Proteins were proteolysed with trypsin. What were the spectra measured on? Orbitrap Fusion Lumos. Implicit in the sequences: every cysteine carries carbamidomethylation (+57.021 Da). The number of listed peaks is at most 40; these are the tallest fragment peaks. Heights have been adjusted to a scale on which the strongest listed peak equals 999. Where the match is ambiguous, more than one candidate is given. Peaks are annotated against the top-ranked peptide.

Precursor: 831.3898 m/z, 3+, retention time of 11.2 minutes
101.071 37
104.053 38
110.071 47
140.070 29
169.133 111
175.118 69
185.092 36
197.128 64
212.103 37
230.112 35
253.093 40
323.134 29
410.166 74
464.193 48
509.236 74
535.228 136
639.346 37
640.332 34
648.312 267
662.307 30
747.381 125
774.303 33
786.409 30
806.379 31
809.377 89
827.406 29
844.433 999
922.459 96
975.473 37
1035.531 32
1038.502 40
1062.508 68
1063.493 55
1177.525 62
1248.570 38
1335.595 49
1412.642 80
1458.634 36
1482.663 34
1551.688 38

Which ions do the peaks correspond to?
101.071 (a1), 104.053 (immonium M), 110.071 (immonium H), 169.133 (internal PV-CO), 175.118 (y1), 197.128 (internal PV), 212.103 (b2-H2O), 230.112 (b2), 253.093 (internal HD), 464.193 (y3), 535.228 (y4), 639.346 (b6-H2O), 640.332 (b6-NH3), 648.312 (y5), 747.381 (y6), 786.409 (b7-H2O), 827.406 (y7-NH3), 844.433 (y7), 975.473 (y8), 1038.502 (b9-H2O), 1062.508 (y9), 1177.525 (y10), 1248.570 (y11), 1335.595 (y12), 1412.642 (b13-H2O), 1551.688 (y14)

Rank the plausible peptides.
QTQSVLFHDTSADSMPVLACER [99%]

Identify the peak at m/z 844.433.
m/z 844.433: y7, the last 7 residues (PVLACER), charge 1+.